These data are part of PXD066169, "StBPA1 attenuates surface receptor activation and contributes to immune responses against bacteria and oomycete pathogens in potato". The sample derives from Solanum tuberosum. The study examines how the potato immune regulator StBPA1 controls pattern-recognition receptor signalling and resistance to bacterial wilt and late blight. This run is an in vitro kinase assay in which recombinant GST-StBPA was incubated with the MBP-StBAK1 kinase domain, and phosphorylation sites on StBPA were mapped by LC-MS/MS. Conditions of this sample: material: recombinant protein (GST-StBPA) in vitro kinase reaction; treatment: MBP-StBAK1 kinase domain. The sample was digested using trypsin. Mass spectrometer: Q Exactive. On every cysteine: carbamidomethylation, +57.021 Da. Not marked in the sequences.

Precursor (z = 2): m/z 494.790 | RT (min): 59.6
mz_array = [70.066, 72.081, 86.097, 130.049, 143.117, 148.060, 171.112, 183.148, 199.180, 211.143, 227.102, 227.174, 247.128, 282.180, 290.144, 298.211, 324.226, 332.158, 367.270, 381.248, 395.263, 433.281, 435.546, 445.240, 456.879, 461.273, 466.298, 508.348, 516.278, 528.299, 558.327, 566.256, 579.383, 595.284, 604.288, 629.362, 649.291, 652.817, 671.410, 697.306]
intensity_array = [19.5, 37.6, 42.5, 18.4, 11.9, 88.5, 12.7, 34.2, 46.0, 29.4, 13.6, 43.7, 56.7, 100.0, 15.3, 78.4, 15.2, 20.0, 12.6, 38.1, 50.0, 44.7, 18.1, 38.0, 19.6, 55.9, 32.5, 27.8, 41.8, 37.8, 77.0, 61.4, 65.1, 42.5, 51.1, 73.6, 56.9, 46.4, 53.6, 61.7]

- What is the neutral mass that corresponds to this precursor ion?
  In daltons, 987.565, from (m/z − 1.00728) × 2.

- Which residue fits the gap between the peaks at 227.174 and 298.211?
  They sit 71.037 apart, and that matches alanine (A) (residue mass 71.037).

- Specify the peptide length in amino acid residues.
  A total of 9 residues.

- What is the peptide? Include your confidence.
  1. LIAYPIAVE, 0.99

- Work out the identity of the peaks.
  70.066 is P immonium, 72.081 is V immonium, 86.097 is L/I immonium, 130.049 is y_1-18, 148.060 is y_1, 199.180 is a_2, 227.174 is b_2, 247.128 is y_2, 282.180 is PIA internal, 298.211 is b_3, 332.158 is AYP internal, 381.248 is PIAV internal, 433.281 is a_4, 445.240 is IAYP internal, 461.273 is b_4, 528.299 is y_5, 558.327 is b_5, 671.410 is b_6

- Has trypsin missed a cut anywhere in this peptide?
  No missed sites.

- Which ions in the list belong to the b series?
  b2, b3, b4, b5 and b6.

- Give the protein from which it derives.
  Maltose/maltodextrin-binding periplasmic protein (malE, P0AEX9, Escherichia coli), residues 129 to 137.

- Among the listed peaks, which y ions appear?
  y1, y2 and y5.